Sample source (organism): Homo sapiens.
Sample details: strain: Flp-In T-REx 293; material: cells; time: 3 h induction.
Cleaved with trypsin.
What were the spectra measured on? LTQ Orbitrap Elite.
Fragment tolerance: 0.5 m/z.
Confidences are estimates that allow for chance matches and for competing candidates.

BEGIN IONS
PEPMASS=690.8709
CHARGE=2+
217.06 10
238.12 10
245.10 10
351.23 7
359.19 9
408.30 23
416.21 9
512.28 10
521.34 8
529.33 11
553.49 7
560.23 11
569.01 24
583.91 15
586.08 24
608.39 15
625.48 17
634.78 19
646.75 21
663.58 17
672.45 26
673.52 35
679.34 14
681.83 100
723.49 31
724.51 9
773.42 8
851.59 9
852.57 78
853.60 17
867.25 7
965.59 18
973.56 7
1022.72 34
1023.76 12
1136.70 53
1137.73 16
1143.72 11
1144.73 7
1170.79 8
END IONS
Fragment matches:
m/z 217.06: a2+
m/z 238.12: y2+
m/z 245.10: b2+
m/z 351.23: y3+
m/z 359.19: b3+
m/z 408.30: y4+
m/z 416.21: b4+
m/z 512.28: b5-NH3+
m/z 521.34: y5+
m/z 529.33: b5+
m/z 569.01: y11++
m/z 608.39: y6+
m/z 625.48: y12++
m/z 681.83: prec-H2O++
m/z 723.49: y7+
m/z 724.51: y7+ iso1
m/z 773.42: b7+
m/z 852.57: y8+
m/z 853.60: y8+ iso1
m/z 965.59: y9+
m/z 973.56: b9+
m/z 1022.72: y10+
m/z 1023.76: y10+ iso1
m/z 1136.70: y11+
m/z 1137.73: y11+ iso1
m/z 1143.72: b11+
m/z 1144.73: b11+ iso1
Call: MLNGLEDSIGLSK[Label:2H(4)] (0.99)
Elemental formula: C58H97[2H]4N15O21S
Monoisotopic mass: 1379.7268 Da
Precursor error: +0.3 ppm
Explained intensity: 72%
Bonds covered: 11 of 12
Protein's organism: Homo sapiens
Residues whose order the peaks leave open: S12-K13